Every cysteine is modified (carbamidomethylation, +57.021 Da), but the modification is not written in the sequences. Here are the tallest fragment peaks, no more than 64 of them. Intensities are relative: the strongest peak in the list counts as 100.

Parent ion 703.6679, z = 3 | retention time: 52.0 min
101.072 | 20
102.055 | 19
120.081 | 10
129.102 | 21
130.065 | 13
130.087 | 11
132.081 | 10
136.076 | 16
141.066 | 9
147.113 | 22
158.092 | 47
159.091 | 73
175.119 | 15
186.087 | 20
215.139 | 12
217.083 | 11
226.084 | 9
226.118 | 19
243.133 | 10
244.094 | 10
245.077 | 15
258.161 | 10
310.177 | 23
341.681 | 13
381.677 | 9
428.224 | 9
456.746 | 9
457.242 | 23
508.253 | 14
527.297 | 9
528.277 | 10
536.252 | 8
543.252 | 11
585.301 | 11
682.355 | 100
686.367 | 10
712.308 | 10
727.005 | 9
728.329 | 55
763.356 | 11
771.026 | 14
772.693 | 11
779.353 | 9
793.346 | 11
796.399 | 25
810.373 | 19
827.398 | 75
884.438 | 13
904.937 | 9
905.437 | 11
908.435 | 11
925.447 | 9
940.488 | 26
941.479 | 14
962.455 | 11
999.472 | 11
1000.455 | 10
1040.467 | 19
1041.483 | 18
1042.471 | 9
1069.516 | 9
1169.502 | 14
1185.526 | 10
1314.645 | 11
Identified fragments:
ion	m/z
y1+ +K	147.113
y2+ +Y	310.177
y3+ +F	457.242
y4+ +A	528.277
y5+ +G	585.301
y6+ +P	682.355
y6++	341.681
y7+ +N	796.399
y8+ +E	925.447
y9+ +D	1040.467
y10+ +E	1169.502
y16++	904.937
y17++ +D	962.455
b2+ +NA	186.087
b7+	728.329
b8+ +V	827.398
b9+ +L	940.488
b10+ +E	1069.516
y1-H2O+	129.102
y1-NH3+	130.087
b8-NH3+	810.373
a2+	158.092
int LE-CO	215.139
int ED-CO	217.083
int PGA	226.118
int LE	243.133
int EN	244.094
int ED	245.077
int DGRV	428.224
int PGAFY	536.252
E immonium	102.055
F immonium	120.081
Y immonium	136.076
y16++ 13C	905.437
Best match: NADGRVDVLEDENPGAFYK
Match probability: 0.99
Could also be: nothing close
Formula: C91H137N25O33
Monoisotopic mass: 2107.9811 Da
Error: +0.4 ppm
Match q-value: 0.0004
Precursor neutral mass: 2107.982 Da
Order not shown by the fragments: N1-A2, G4-D7

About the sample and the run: Digestion was done with trypsin.